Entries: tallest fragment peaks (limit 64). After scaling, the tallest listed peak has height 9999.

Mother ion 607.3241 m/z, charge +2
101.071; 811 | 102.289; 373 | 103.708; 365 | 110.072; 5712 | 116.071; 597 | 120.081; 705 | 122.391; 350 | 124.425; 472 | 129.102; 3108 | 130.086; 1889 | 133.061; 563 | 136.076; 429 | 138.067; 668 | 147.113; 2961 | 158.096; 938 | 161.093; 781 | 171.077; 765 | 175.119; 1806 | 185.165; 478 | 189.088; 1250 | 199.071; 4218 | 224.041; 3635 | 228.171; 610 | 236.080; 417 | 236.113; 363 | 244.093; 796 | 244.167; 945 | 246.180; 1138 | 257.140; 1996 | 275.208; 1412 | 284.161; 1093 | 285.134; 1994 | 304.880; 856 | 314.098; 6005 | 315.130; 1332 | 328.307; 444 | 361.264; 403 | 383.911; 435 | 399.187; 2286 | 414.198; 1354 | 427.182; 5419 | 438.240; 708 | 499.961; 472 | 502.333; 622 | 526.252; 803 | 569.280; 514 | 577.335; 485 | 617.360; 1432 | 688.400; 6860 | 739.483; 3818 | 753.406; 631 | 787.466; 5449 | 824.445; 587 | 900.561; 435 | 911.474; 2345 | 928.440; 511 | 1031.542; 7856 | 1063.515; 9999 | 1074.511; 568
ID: TN(-nh3)DLVADQVKK
Certainty: 75%
Precursor neutral mass: 1212.634 Da
Peak labels:
101.071; 811 <immonium Q> | 102.289; 373 <?> | 103.708; 365 <?> | 110.072; 5712 <?> | 116.071; 597 <?> | 120.081; 705 <?> | 122.391; 350 <?> | 124.425; 472 <?> | 129.102; 3108 <y1-H2O> | 130.086; 1889 <y1-NH3> | 133.061; 563 <?> | 136.076; 429 <?> | 138.067; 668 <?> | 147.113; 2961 <y1> | 158.096; 938 <?> | 161.093; 781 <?> | 171.077; 765 <a2> | 175.119; 1806 <?> | 185.165; 478 <?> | 189.088; 1250 <?> | 199.071; 4218 <b2> | 224.041; 3635 <?> | 228.171; 610 <?> | 236.080; 417 <?> | 236.113; 363 <?> | 244.093; 796 <?> | 244.167; 945 <?> | 246.180; 1138 <?> | 257.140; 1996 <?> | 275.208; 1412 <y2> | 284.161; 1093 <?> | 285.134; 1994 <?> | 304.880; 856 <?> | 314.098; 6005 <b3> | 315.130; 1332 <int ADQ> | 328.307; 444 <?> | 361.264; 403 <?> | 383.911; 435 <?> | 399.187; 2286 <a4> | 414.198; 1354 <int VADQ> | 427.182; 5419 <b4> | 438.240; 708 <?> | 499.961; 472 <?> | 502.333; 622 <y4> | 526.252; 803 <b5> | 569.280; 514 <?> | 577.335; 485 <?> | 617.360; 1432 <y5> | 688.400; 6860 <y6> | 739.483; 3818 <?> | 753.406; 631 <?> | 787.466; 5449 <y7> | 824.445; 587 <?> | 900.561; 435 <?> | 911.474; 2345 <?> | 928.440; 511 <?> | 1031.542; 7856 <?> | 1063.515; 9999 <?> | 1074.511; 568 <?>

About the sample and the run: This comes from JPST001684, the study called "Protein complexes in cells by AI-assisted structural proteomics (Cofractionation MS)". Sample species: Bacillus subtilis subsp. subtilis str. 168. Recorded for this sample: strain: 168. For digestion, trypsin was used. Mass spectrometer: Q Exactive.